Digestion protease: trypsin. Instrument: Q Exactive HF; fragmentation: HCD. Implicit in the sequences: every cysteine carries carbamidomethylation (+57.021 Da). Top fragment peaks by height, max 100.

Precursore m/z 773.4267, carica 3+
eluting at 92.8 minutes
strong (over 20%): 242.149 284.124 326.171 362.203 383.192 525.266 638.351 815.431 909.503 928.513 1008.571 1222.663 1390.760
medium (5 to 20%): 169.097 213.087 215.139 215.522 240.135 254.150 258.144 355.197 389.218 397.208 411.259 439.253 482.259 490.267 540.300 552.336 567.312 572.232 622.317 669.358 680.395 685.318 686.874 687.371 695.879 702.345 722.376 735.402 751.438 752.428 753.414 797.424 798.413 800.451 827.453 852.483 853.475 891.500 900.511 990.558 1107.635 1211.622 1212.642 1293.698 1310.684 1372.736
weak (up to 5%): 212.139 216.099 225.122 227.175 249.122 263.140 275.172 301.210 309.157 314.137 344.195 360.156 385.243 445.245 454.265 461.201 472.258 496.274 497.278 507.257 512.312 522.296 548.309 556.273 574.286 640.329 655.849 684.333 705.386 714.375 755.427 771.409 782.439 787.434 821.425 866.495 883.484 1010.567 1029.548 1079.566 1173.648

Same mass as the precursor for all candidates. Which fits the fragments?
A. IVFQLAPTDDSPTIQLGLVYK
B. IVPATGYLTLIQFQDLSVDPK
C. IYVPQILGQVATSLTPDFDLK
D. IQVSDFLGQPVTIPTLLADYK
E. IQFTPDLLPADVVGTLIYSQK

Option E.

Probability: 0.99
Peak labels: 169.097 = PA internal, 213.087 = PD internal, 215.139 = TL internal, 216.099 = SQ internal, 225.122 = b2-NH3, 227.175 = LL internal, 242.149 = b2, 249.122 = FT internal, 258.144 = y2-NH3, 263.140 = y4++, 275.172 = y2, 284.124 = PAD internal, 314.137 = TPD internal, 326.171 = PDL internal, 344.195 = y3-H2O, 362.203 = y3, 383.192 = PADV internal, 385.243 = GTLI internal, 389.218 = b3, 397.208 = LPAD internal, 439.253 = PDLL internal, 461.201 = FTPD internal, 472.258 = b4-H2O, 482.259 = PADVV internal, 490.267 = b4, 496.274 = y9-NH3++, 507.257 = y4-H2O, 525.266 = y4, 638.351 = y5, 684.333 = b6-H2O, 685.318 = b6-NH3, 686.874 = y13-H2O++, 687.371 = y13-NH3++, 695.879 = y13++, 702.345 = b6, 751.438 = y6, 752.428 = y14++, 787.434 = a7, 797.424 = b7-H2O, 798.413 = b7-NH3, 800.451 = y15-NH3++, 815.431 = b7, 852.483 = y7, 866.495 = y16++, 891.500 = y8-H2O, 909.503 = y8, 928.513 = b8, 990.558 = y9-H2O, 1008.571 = y9, 1079.566 = b10-NH3, 1107.635 = y10, 1211.622 = b11, 1222.663 = y11, 1293.698 = y12, 1310.684 = b12, 1372.736 = y13-H2O, 1390.760 = y13